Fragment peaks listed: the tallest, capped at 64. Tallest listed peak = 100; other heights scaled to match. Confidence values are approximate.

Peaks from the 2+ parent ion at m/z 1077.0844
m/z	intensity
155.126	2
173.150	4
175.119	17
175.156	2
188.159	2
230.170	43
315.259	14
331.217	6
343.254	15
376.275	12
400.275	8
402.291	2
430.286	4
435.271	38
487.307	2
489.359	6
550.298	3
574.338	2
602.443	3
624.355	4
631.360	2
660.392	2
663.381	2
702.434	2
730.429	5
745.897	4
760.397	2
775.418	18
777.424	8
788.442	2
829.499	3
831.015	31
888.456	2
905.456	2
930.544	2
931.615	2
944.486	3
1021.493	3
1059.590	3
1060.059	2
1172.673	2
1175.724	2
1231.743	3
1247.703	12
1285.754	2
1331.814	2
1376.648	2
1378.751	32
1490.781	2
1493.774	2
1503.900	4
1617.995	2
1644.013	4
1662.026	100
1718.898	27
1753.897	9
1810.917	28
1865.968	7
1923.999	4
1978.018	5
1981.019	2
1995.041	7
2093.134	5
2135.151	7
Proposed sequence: [TMT6plex]-IGPYDK[TMT6plex]DENIDFLR [confident, 99%]
PTMs: a TMT 6/10/11-plex tag on the N-terminus and a TMT 6/10/11-plex tag on K6; Theoretical neutral mass: 2152.1570 Da; Mass error: -1.3 ppm; Explained intensity: 54%; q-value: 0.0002; Residues whose order the peaks leave open: P3-Y4
Explained peaks:
175.119  y1
230.170  tag ion
315.259  a1
343.254  b1
400.275  b2
435.271  y3
550.298  y4
624.355  b7 2+
660.392  b4
663.381  y5
745.897  b9 2+
760.397  y6-NH3
775.418  b5
777.424  y6
888.456  y7-H2O
1021.493  y8
1247.703  b7
1378.751  y9
1490.781  b9
1493.774  y10
1718.898  b11
1753.897  y12
1810.917  y13
1865.968  b12

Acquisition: The biological material was derived from Staphylococcus aureus. Sample details: tmt mix: ticagrelor doses and temperatures (2D thermal proteome profiling). Enzymatic digestion was performed using trypsin. Instrument = Q Exactive.